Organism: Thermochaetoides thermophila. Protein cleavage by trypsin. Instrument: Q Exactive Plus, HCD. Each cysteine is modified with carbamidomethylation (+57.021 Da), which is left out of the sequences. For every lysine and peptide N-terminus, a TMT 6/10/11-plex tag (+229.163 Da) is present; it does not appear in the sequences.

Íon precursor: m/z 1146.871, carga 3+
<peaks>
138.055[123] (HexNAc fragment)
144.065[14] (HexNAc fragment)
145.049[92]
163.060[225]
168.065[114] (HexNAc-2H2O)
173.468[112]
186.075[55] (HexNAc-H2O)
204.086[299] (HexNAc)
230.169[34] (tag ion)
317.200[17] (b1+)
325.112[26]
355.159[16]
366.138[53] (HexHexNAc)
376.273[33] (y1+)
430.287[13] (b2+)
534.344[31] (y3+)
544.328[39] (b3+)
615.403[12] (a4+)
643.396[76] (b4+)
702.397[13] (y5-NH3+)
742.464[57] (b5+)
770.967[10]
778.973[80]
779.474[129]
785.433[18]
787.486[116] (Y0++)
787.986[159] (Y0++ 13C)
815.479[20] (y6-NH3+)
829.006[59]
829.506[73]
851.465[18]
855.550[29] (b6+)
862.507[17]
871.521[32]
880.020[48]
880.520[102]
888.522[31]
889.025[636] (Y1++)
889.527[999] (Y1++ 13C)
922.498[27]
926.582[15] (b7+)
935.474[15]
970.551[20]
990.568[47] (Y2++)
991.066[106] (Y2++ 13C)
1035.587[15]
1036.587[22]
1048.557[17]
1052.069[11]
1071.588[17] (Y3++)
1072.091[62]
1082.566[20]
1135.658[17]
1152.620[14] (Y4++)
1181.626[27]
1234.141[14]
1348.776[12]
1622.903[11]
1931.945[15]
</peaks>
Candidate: SLNVVLAN[+1864.6342]GTK (0.90)
Modified residues: an N-glycan of composition HexNAc2Hex9 on N8
Formula: C134[13C]8H242N18[15N]2O75
Calculated monoisotopic mass: 3437.5946 Da
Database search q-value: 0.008
Protein: Putative FAD binding protein (CTHT_0046740, G0S9Q6)
Residues: 209-219
Observed mass: 3437.591 Da